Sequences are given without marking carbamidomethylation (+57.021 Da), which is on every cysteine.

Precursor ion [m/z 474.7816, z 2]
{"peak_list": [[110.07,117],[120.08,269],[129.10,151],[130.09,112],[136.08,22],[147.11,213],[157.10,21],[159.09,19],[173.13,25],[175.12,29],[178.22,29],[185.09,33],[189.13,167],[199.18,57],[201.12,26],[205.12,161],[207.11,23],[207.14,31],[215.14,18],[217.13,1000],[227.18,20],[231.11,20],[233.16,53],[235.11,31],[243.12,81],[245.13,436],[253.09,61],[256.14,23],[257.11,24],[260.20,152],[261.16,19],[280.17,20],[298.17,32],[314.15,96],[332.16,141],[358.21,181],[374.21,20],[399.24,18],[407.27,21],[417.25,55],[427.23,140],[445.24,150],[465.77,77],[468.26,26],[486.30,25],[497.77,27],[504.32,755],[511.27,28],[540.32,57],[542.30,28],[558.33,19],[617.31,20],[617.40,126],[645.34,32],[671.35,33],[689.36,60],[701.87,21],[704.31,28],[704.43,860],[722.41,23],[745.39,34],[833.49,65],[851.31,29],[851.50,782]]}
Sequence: PFSLPFLK
Conf.: 0.99
Modified residues: none
Chemical formula: C49H73N9O10
Theoretical neutral mass: 947.5480 Da
Intensity explained: 82%
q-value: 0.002
Explained peaks: 120.08 immonium F, 129.10 y1-H2O, 130.09 y1-NH3, 147.11 y1, 173.13 internal SL-CO, 201.12 internal SL, 207.11 internal FS-CO, 217.13 a2, 233.16 internal FL-CO, 235.11 internal FS, 245.13 b2, 260.20 y2, 261.16 internal FL, 280.17 internal SLP-H2O, 298.17 internal SLP, 314.15 b3-H2O, 332.16 b3, 358.21 internal LPF, 407.27 y3, 417.25 y7-H2O++, 427.23 b4-H2O, 445.24 b4, 465.77 precursor-H2O++, 486.30 y4-H2O, 504.32 y4, 542.30 b5, 617.40 y5, 671.35 b6-H2O, 689.36 b6, 704.43 y6, 833.49 y7-H2O, 851.50 y7

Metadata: Sample details: run type: standard; material: synthetic tryptic peptide pool. Spectra were acquired by HCD fragmentation; the instrument was Orbitrap Fusion ETD. Sample: chemically synthesised peptides.